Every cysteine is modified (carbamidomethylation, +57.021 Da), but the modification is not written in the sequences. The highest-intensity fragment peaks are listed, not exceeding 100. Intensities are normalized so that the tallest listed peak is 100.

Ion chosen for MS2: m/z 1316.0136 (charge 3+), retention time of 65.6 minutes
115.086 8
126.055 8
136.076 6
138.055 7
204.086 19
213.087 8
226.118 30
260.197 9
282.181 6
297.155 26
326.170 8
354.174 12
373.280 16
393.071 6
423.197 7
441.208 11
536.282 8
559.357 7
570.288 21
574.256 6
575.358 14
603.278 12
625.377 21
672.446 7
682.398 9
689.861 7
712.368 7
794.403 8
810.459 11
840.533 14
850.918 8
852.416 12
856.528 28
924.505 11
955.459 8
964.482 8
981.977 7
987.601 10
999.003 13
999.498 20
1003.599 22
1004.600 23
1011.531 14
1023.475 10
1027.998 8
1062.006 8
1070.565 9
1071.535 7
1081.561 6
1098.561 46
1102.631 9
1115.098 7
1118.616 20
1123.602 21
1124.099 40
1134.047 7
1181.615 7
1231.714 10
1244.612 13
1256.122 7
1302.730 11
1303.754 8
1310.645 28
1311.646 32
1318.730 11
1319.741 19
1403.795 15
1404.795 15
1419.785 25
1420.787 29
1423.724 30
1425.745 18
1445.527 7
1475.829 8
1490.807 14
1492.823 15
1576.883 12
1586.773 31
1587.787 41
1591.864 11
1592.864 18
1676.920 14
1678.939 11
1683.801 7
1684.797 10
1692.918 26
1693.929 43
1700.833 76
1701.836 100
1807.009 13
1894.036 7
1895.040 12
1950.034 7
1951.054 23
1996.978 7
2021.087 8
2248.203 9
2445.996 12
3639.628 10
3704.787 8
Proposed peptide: LRQNIGQNSSPDIYNPQAGSITTATSLDFP[Oxidation]ALWLLK (55%); else LRQNIGQNSSPDIYNPQAGSITTATSLDFPALW[Oxidation]LLK (20%)
The fragments leave the site open.
Matched peaks (top candidate):
260.197	y2 +LK
373.280	y3 +L
559.357	y4 +W
672.446	y5 +L
856.528	y7 +P[Oxidation]A
1003.599	y8 +F
1118.616	y9 +D
1231.714	y10 +L
1318.730	y11 +S
1419.785	y12 +T
1490.807	y13 +A
1591.864	y14 +T
1692.918	y15 +T
1950.034	y18 +GSI
2021.087	y19 +A
1123.602	y21^2 +PQ
625.377	b5
682.398	b6 +G
810.459	b7 +Q
924.505	b8 +N
1011.531	b9 +S
1098.561	b10 +S
1310.645	b12 +PD
1423.724	b13 +I
712.368	b13^2
1586.773	b14 +Y
1700.833	b15 +N
850.918	b15^2
1996.978	b18 +PQA
999.003	b18^2
1115.098	y21-17^2
1683.801	b15-17
1062.006	b20-18^2
1070.565	a10
297.155	internal-PQA
326.170	internal-PDI
354.174	internal-PQAG
441.208	internal-PQAGS
603.278	internal-PDIYN
136.076	imm(Y)
999.498	b18^2 M+1
1004.600	y8 M+1
1124.099	y21^2 M+1
1311.646	b12 M+1
1420.787	y12 M+1
1587.787	b14 M+1
1592.864	y14 M+1
1684.797	b15-17 M+1
1693.929	y15 M+1
1701.836	b15 M+1

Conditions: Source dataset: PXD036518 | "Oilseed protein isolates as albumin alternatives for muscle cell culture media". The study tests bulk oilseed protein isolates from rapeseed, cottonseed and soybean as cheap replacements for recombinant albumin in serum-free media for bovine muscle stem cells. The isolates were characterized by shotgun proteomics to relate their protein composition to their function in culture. Sample details: organism: Glycine max; material: soybean protein isolate; extract: alkaline extraction, acid precipitation, soluble at pH 7.2, ultrafiltration 3 kDa. Enzymatic digestion was performed using trypsin. Spectra were recorded on Orbitrap Exploris 480 using HCD fragmentation.